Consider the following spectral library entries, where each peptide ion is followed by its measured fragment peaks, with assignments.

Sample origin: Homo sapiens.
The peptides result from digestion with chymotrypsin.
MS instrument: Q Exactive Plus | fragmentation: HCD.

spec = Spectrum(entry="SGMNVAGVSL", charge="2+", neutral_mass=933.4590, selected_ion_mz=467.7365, ms2={102.055: 5.7, 104.053: (14.1, "imm. M"), 110.071: 6.2, 120.081: 34.7, 129.102: 35.1, 132.102: (70.6, "y(1)"), 136.076: 6.3, 143.082: 6.0, 159.092: 10.2, 166.087: 12.3, 173.129: 29.3, 187.107: (4.3, "internal VS"), 188.071: 19.4, 191.085: 4.1, 199.108: 5.3, 199.181: 8.2, 201.123: (15.7, "y(2)-18"), 205.097: 7.2, 214.119: (5.3, "internal NV"), 219.134: (100.0, "y(2)"), 228.135: (7.1, "internal VAG"), 244.128: (6.7, "internal GVS"), 246.090: (5.9, "internal MN"), 276.100: (3.9, "b(3)"), 297.156: 5.3, 315.167: (6.2, "internal AGVS"), 390.145: (10.4, "b(4)"), 444.193: 6.7, 461.217: (4.4, "a(5)"), 472.186: (10.9, "b(5)-17"), 489.212: (11.5, "b(5)"), 514.312: 4.9, 543.237: 4.6, 580.331: 5.5, 599.258: (6.8, "b(7)-18"), 600.245: (11.2, "b(7)-17"), 617.269: (9.9, "b(7)"), 671.316: 4.2, 716.336: (4.6, "b(8)"), 791.404: 3.9})
Estimated confidence: secure, 99%

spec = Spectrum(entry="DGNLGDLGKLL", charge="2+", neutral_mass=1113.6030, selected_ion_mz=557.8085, ms2={120.081: 23.9, 129.102: 94.3, 132.102: (31.8, "y(1)"), 133.043: 9.6, 136.076: 10.6, 145.061: (12.1, "a(2)"), 166.086: 8.2, 172.072: (10.4, "internal GN"), 173.056: (26.8, "b(2)"), 182.081: 9.1, 183.149: 12.3, 186.124: (54.3, "internal GK"), 199.180: 12.8, 200.140: 13.9, 211.144: 10.3, 229.155: 7.7, 245.186: (20.3, "y(2)"), 259.104: (8.0, "a(3)"), 269.088: (23.3, "b(3)-18"), 286.140: (9.9, "internal LGD"), 287.099: (100.0, "b(3)"), 299.208: (22.3, "internal LGK"), 325.150: 8.7, 343.160: (11.9, "internal GDLG"), 355.160: 9.5, 372.187: (9.7, "a(4)"), 373.281: (13.6, "y(3)"), 400.182: (10.7, "b(4)"), 412.292: (17.7, "y(4)-18"), 430.303: (20.3, "y(4)"), 471.255: 15.8, 543.387: (17.4, "y(5)"), 555.204: (9.9, "b(6)-17"), 566.327: 9.8, 584.340: 41.7, 697.427: (12.2, "y(7)-18"), 715.436: (46.7, "y(7)"), 725.307: (8.7, "b(8)-17"), 828.516: (12.2, "y(8)"), 983.519: (8.7, "b(10)")})
Estimated confidence: secure, 99%